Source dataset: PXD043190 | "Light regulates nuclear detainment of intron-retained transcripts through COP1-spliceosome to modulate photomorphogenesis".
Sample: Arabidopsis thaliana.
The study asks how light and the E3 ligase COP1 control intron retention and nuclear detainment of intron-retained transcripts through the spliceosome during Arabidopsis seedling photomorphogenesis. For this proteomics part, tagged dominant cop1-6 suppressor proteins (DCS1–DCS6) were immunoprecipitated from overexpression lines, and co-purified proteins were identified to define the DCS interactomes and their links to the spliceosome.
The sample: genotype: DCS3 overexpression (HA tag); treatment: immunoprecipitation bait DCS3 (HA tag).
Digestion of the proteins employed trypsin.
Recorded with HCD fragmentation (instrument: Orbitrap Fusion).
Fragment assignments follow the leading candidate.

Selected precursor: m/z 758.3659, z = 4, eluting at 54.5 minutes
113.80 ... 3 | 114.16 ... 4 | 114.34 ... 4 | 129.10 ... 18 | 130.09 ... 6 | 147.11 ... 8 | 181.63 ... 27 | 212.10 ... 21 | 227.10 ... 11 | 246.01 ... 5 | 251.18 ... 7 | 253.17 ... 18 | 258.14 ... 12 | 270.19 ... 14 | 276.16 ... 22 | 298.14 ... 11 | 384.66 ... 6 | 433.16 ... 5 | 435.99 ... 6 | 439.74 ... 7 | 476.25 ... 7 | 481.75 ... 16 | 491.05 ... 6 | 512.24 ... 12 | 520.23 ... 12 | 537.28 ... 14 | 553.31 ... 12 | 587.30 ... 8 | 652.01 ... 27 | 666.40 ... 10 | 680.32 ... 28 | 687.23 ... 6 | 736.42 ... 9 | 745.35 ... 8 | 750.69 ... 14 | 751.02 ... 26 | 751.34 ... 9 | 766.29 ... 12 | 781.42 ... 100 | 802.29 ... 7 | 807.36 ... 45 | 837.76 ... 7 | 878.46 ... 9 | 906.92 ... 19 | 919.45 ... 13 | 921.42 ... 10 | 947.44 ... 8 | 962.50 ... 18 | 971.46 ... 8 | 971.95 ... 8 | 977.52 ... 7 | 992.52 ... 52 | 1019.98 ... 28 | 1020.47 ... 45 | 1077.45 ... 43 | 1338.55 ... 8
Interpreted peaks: [(781.42, "b7"), (992.52, "b9"), (807.36, "y14(2+)"), (1020.47, "y18(2+) M+1"), (1077.45, "y9"), (680.32, "y18(3+)"), (1019.98, "y18(2+)"), (652.01, "b18(3+)"), (751.02, "y20(3+) M+1"), (276.16, "y2"), (212.10, "internal PN"), (906.92, "y16(2+)"), (253.17, "b2-NH3"), (129.10, "y1-H2O"), (750.69, "y20(3+)"), (537.28, "internal PARPD"), (270.19, "b2"), (258.14, "y2-H2O"), (766.29, "y6"), (553.31, "b5"), (512.24, "internal PGEID"), (520.23, "y4"), (227.10, "internal PE"), (298.14, "internal PEA"), (666.40, "b6"), (878.46, "b8"), (147.11, "y1"), (971.46, "y17(2+)"), (837.76, "b23(3+)"), (977.52, "b18(2+)"), (439.74, "b8(2+)"), (130.09, "y1-NH3")]
Interpretation: LRPGEIDPNPEAKPARPDPVDMDEDEK, 99%
Modifications: none
Molecular formula: C128H204N36O47S
Theoretical neutral mass: 3029.4400 Da
Share of listed intensity explained: 76%
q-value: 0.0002
Neutral mass: 3029.434 Da